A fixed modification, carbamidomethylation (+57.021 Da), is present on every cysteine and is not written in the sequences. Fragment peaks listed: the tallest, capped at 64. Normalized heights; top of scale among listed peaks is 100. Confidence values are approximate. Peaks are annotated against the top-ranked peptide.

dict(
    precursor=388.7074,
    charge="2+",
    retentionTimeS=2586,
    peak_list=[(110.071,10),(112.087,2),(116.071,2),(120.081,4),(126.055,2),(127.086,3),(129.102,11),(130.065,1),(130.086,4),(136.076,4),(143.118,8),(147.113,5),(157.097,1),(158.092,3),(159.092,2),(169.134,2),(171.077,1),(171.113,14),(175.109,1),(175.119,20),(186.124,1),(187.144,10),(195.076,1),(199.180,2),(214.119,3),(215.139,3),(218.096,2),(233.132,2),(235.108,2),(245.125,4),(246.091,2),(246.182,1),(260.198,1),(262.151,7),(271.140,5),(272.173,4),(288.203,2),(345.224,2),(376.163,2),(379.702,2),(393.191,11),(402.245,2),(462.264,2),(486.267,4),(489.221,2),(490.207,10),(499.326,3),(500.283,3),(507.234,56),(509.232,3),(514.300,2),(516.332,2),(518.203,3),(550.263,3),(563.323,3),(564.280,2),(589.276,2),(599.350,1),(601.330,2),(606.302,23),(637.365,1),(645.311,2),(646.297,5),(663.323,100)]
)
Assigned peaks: y1 +R (175.119); y2 +S (262.151); y3 +M (393.191); y4 +N (507.234); y5 +V (606.302); y6 +G (663.323); b2 +LG (171.113); y1-NH3 (158.092); y2-NH3 (245.125); y3-NH3 (376.163); y4-H2O (489.221); y4-NH3 (490.207); y5-NH3 (589.276); y6-H2O (645.311); y6-NH3 (646.297); a2 (143.118); precursor-H2O 2+ (379.702); internal GV-CO (129.102); internal GV (157.097); internal VN-CO (186.124); internal VN (214.119); internal NM-CO (218.096); internal NM (246.091); internal GVN (271.140); immonium R-NH3 (112.087)
Best hit: LGVNMSR - firm, 99%
Calculated monoisotopic mass: 775.4011 Da; Precursor error: -1.0 ppm; Explained intensity: 73%; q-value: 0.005; Taxon: Dehalobacter restrictus; Observed mass: 775.400 Da

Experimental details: Sample from Dehalobacter restrictus. Protease for the digest: trypsin. How were the spectra acquired? On Orbitrap Exploris 480, using HCD.